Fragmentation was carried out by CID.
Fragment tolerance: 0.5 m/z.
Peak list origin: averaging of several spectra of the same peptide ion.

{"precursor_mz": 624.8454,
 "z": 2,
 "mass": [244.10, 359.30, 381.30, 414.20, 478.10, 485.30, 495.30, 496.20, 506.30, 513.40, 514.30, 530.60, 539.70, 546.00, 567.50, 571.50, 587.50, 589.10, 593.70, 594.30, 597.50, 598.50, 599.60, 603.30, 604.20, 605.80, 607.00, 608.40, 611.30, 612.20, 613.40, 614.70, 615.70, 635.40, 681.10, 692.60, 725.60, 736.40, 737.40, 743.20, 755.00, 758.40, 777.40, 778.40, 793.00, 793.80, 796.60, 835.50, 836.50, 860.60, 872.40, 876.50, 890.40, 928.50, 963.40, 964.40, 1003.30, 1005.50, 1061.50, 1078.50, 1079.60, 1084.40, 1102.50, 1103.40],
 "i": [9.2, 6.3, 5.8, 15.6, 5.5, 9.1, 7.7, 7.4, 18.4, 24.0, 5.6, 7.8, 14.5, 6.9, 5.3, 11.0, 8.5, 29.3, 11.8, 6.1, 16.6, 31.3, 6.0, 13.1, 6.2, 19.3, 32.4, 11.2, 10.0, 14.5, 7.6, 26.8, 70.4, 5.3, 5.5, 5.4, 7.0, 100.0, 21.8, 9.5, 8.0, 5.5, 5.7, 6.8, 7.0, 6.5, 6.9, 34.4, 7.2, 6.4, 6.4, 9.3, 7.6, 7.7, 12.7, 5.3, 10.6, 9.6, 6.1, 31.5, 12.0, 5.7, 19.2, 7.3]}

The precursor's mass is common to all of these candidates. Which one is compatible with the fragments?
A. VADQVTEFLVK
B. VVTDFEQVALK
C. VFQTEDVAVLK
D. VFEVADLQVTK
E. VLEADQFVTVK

Answer: A
Matched b and y ion counts: 15 for A, 1 for B, 3 for C, 2 for D and 4 for E.

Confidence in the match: secure, 99%
Fragment ions: 736.40 (y6), 615.70 (p-H2O 2+), 835.50 (y7), 1078.50 (y9), 513.40 (b5), 737.40 (y6 iso1), 1102.50 (b10), 506.30 (y4), 414.20 (b4), 539.70 (y9 2+), 963.40 (y8), 1079.60 (y9 iso1), 1003.30 (b9), 743.20 (b7), 495.30 (b5-H2O), 890.40 (b8), 1103.40 (b10 iso1), 836.50 (y7 iso1), 872.40 (b8-H2O), 359.30 (y3), 1061.50 (y9-NH3), 1084.40 (b10-H2O), 514.30 (b5 iso1), 964.40 (y8 iso1), 635.40 (y5)